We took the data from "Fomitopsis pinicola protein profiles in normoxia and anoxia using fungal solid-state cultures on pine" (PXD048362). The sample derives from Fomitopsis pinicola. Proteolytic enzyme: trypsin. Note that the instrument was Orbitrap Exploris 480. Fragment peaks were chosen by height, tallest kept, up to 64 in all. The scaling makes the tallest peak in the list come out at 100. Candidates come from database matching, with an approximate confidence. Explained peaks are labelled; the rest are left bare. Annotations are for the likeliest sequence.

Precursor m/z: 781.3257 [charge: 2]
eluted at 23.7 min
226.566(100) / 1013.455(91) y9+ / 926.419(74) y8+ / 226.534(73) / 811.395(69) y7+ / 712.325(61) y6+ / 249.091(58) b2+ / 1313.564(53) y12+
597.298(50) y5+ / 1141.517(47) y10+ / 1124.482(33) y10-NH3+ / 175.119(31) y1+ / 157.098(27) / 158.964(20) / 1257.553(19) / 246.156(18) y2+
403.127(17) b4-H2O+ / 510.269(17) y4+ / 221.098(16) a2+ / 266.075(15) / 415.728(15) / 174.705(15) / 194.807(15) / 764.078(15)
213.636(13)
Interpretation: M(ox)TGDQSDVDSTYAR - 99%
Formula: C61H96N18O28S | Calculated monoisotopic mass: 1560.6362 Da | Error: +0.4 ppm | Explained intensity: 66% | Cleavages seen: 10 of 13 | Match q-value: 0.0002 | Source protein: DUF1680-domain-containing protein (FOMPIDRAFT_1063456, S8DJ47) | Residues: 292-305 | Precursor neutral mass: 1560.637 Da